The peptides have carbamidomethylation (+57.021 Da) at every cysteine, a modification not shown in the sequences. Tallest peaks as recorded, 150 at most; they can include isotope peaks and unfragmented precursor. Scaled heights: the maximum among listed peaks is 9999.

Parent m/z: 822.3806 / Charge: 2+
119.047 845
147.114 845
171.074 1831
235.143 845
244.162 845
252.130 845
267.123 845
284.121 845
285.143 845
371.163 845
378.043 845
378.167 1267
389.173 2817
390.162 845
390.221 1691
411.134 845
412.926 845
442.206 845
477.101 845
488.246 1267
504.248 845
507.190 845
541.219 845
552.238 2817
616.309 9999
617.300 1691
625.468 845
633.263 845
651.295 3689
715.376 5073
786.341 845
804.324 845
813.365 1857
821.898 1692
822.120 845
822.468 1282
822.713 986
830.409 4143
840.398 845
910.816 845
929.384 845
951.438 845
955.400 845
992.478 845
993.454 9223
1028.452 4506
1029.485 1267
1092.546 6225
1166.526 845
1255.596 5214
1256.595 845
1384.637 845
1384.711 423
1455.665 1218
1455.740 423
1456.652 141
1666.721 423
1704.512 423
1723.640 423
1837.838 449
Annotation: {"147.11": "y1 +K", "390.22": "y3 +GW", "616.31": "y5 +PE", "715.38": "y6 +V", "830.41": "y7 +D", "993.45": "y8 +Y", "1092.55": "y9 +V", "1255.60": "y10 +Y", "1384.64": "y11 +E", "1455.67": "y12 +A", "389.17": "b4", "552.24": "b5 +Y", "651.30": "b6 +V", "929.38": "b8 +YD", "1028.45": "b9 +V", "171.07": "b2-H2O", "371.16": "b4-H2O", "813.37": "precursor-H2O^2+", "284.12": "internal-PEG", "378.17": "internal-VYD", "1256.60": "y10 isotope"}
Peptide matches: {"TSAEYVYDVPEGWK": "99%"}
PTMs: none
Mass error: -3.0 ppm
Bonds covered: 10 of 13
Order taken from the database: T1-S2, P10-E11, G12-W13

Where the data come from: The sample was prepared from Arabidopsis thaliana. Peptides were generated by digestion with trypsin. Acquired on TripleTOF 5600.